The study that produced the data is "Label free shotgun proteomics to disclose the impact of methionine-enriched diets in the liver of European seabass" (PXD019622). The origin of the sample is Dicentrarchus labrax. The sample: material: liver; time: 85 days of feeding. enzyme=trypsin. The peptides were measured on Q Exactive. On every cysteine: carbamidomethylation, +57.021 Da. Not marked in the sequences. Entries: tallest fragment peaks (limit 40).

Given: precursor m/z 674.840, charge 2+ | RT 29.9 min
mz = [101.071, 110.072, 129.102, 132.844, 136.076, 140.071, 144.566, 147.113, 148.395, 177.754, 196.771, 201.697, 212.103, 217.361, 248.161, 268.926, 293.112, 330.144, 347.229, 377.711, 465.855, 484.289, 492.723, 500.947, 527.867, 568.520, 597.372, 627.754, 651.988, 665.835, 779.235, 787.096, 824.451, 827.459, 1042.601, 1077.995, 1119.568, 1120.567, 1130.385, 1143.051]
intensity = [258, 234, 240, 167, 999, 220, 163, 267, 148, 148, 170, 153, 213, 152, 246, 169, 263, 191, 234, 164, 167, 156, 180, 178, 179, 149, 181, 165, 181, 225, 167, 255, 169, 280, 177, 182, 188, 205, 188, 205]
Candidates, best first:
1) QTYETEIHVTK (prob. 0.99)
Modifications: none
Chemical formula: C59H93N15O21
Matched intensity: 51%
Bonds covered: 7 of 10
From protein: Desmoplakin a (LOC127373778, A0A8C4HWH1)
Protein positions: 1217-1227
Protein's organism: Dicentrarchus labrax
Observed mass: 1347.665 Da
Fragment assignments: 101.07 a1; 110.07 immonium H; 129.10 y1-H2O; 136.08 immonium Y; 147.11 y1; 212.10 b2-H2O; 248.16 y2; 293.11 internal-YE; 347.23 y3; 484.29 y4; 492.72 b8-H2O(2+); 597.37 y5; 665.84 precursor-H2O(2+); 827.46 y7; 1119.57 y9; 1120.57 y9 isotope